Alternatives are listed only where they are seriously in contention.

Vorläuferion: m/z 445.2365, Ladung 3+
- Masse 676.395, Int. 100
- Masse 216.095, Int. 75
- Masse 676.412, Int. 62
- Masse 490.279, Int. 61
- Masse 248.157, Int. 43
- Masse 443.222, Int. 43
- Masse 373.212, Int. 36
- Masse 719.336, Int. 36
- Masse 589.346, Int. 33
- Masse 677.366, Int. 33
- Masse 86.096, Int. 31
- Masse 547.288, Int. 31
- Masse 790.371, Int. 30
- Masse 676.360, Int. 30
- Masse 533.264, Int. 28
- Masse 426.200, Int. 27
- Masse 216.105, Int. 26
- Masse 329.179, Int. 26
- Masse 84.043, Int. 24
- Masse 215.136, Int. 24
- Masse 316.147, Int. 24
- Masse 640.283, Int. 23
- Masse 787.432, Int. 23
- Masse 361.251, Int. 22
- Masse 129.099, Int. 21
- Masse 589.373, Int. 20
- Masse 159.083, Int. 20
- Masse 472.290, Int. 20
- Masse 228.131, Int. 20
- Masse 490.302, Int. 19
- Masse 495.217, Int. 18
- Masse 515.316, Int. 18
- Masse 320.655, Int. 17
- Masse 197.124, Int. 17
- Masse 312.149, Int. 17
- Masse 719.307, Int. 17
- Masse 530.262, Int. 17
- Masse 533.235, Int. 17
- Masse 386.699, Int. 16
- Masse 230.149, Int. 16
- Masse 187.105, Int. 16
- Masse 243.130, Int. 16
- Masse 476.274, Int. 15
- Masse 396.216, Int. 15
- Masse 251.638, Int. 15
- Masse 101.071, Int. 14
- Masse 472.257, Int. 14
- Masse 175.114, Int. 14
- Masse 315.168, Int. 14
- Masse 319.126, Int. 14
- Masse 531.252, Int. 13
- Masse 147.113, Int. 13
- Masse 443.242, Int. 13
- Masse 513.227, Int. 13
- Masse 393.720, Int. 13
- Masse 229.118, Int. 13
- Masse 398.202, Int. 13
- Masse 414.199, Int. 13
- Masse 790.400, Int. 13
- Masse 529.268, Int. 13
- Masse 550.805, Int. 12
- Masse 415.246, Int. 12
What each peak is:
147.113  y1 +K
248.157  y2 +T
361.251  y3 +I
490.279  y4 +E
589.346  y5 +V
676.395  y6 +S
216.095  b2 +SQ
329.179  b3 +L
443.222  b4 +N
530.262  b5 +S
230.149  y2-H2O
787.432  y7-NH3
393.720  y7-H2O²⁺
550.805  y10-H2O²⁺
312.149  b3-NH3
426.200  b4-NH3
513.227  b5-NH3
316.147  int. SVE
84.043  imm. E-H2O
86.096  imm. L/I
101.071  imm. Q
Proposed sequence: SQLNSQSVEITK
Probability: 99%
Formula: C55H96N16O22 | Theoretical neutral mass: 1332.6885 Da | Precursor error: -0.6 ppm | Bond coverage: 10 of 11 | From protein: General vesicular transport factor p115 (USO1, O60763) | Protein positions: 799-810 | Species: Homo sapiens | Observed mass: 1332.688 Da | Residues the ladder does not order: S1-Q2

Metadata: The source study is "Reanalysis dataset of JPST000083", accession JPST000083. Sample species: Homo sapiens. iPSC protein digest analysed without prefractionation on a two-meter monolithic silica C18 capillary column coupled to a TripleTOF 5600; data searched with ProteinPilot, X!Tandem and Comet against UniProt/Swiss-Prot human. Sample details: strain: 414C2 induced pluripotent stem cell line; material: cells. Protein cleavage by trypsin. The instrument was TripleTOF 5600.